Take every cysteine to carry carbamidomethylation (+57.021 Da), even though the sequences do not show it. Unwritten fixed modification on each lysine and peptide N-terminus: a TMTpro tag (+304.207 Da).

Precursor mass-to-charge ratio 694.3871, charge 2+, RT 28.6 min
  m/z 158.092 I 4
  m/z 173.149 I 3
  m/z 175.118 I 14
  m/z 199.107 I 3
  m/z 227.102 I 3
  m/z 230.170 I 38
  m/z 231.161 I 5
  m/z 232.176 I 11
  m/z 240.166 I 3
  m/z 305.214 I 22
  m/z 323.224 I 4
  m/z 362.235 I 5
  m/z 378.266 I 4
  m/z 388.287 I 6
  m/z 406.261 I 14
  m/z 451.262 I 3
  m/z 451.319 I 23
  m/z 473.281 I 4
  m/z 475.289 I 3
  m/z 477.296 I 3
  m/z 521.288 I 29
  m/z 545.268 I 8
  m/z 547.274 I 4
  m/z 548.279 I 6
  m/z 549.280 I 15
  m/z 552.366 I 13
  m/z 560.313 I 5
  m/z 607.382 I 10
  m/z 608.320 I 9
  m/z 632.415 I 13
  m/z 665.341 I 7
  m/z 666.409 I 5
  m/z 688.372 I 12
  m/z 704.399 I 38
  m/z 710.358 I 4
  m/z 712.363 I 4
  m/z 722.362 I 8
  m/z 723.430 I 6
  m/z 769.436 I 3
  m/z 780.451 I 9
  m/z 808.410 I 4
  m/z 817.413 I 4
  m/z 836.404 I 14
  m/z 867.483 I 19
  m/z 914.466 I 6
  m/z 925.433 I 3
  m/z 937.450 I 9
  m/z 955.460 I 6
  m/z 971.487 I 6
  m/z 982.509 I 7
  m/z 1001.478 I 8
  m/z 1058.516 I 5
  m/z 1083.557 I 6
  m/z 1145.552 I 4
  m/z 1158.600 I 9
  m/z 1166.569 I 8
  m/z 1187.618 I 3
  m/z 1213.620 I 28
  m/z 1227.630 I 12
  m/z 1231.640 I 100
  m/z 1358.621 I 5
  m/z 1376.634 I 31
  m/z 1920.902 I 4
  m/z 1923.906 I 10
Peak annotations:
m/z 451.319: y1
m/z 552.366: y2
m/z 666.409: y3
m/z 723.430: y4
m/z 780.451: y5
m/z 867.483: y6
m/z 982.509: y7
m/z 406.261: b1
m/z 521.288: b2
m/z 608.320: b3
m/z 665.341: b4
m/z 722.362: b5
m/z 836.404: b6
m/z 937.450: b7
m/z 378.266: a1
m/z 808.410: a6
m/z 305.214: cleaved tag
Rank 1: TDSGGNTK (confidence 0.99)
Mods: only the fixed ones; Formula: C45[13C]14H100N12[15N]4O21; Precursor error: -0.3 ppm; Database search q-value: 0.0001; Source protein: Protein sidekick-2 (Sdk2, Q6V4S5); Taxon: Mus musculus; Residues the ladder does not order: none

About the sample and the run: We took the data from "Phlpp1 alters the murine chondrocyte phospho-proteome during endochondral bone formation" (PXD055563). Taxon: Mus musculus. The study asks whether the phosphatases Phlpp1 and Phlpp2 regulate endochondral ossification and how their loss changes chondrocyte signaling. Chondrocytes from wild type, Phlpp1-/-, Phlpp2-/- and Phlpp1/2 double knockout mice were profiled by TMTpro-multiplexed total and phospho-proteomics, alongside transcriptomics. The sample: material: chondrocytes; extract: total protein (unenriched); fraction: 12. The proteins had been digested by trypsin. Instrument = Orbitrap Fusion Lumos.